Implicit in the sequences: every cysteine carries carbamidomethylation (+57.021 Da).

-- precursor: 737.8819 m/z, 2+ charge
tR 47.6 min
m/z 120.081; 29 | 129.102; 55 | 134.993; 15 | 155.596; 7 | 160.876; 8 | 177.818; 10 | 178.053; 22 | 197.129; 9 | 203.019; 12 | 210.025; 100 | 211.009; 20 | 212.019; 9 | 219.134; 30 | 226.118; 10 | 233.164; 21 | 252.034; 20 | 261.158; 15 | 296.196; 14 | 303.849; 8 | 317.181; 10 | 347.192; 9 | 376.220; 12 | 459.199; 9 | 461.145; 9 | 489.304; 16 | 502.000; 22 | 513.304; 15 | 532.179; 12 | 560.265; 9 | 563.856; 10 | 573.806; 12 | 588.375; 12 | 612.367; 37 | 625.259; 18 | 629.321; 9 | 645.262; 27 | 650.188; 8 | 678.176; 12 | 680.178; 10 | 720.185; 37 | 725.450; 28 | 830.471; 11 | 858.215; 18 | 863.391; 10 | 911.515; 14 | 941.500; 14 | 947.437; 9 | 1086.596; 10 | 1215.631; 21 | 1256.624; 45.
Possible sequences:
1) TSKPVVIADCGQLS 0.90
Modified residues: only the fixed ones
Chemical formula: C62H107N17O22S
Mass error: -0.3 ppm
Matched intensity: 25%
Bonds covered: 7 of 13
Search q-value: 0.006
Precursor neutral mass: 1473.749 Da
Residues the ladder does not order: T1-K3, P4-V5, A8-D9, C10-G11, L13-S14
Identified fragments: 219.134 is y2+, 296.196 is int PVV, 317.181 is b3+, 347.192 is y3+, 459.199 is int CGQL, 461.145 is int DCGQ, 513.304 is b5+, 612.367 is b6+, 725.450 is b7+, 863.391 is y8+, 911.515 is b9+, 1256.624 is b12+

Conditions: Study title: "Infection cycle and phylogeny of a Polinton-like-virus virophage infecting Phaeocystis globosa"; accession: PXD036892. Enzyme: trypsin. Note that fragmentation was by HCD.